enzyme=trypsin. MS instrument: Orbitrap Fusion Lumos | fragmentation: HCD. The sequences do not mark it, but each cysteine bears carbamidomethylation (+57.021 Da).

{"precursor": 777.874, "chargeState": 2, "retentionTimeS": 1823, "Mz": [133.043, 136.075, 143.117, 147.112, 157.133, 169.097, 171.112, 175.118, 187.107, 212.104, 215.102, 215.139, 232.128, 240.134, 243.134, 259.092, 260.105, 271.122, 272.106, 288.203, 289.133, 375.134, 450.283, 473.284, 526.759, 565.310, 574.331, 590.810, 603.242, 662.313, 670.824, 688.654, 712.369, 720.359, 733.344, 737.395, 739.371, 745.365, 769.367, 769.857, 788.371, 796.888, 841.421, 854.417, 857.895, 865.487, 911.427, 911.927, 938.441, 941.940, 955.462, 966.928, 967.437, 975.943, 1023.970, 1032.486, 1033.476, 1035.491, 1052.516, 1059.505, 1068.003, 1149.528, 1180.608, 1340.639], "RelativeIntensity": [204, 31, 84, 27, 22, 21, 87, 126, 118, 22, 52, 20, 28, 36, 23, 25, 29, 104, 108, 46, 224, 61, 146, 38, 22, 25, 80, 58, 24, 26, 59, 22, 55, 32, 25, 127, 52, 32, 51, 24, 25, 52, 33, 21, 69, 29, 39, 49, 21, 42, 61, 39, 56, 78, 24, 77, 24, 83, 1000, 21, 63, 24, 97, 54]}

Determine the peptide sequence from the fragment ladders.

The uncharged mass of the precursor at m/z 777.874 (2+) is 1553.733 Da.

y series (read from the C-terminus; start 19.018, water plus a proton):
y1 175.118: +156.100 = R
y3 450.283: +275.165 = a gap that fits F + K (order open)
y4 565.310: +115.027 = D
y5 712.369: +147.059 = F
y6 841.421: +129.052 = E
y7 955.462: +114.041 = N
y8 1052.516: +97.054 = P
y9 1180.608: +128.092 = K
y10 1340.639: +160.031 = C(+57.02)
Subtract the last y ion from the whole peptide (MH+): 214.10 = a gap that fits D + V (order open)

b ions: N-terminus first, starting mass one proton (1.007):
b2 215.102: +214.095 = a gap that fits D + V (order open)
b3 375.134: +160.032 = C(+57.02)

Together the steps give [gap 214.095]CKPNEFD[gap 275.165]R, with each open stretch written as its mass.

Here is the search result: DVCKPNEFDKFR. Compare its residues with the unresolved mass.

DV weighs 214.095, for the gap of 214.095.
KF weighs 275.163, for the gap of 275.165.
Its calculated mass is 1553.730 Da, and the precursor gives 1553.733.

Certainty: confident, 99%
Peak assignments: 133.04 [immonium C(cam)], 175.12 [y1], 187.11 [a2], 212.10 [PN internal], 215.10 [b2], 260.11 [VC internal], 289.13 [CK internal], 375.13 [b3], 450.28 [y3], 526.76 [y8++], 565.31 [y4], 590.81 [y9++], 603.24 [PNEFD internal], 662.31 [y10-NH3++], 670.82 [y10++], 712.37 [y5], 720.36 [y11++], 769.37 [parent-NH3++], 841.42 [y6], 938.44 [y7-NH3], 955.46 [y7], 1035.49 [y8-NH3], 1052.52 [y8], 1180.61 [y9], 1340.64 [y10]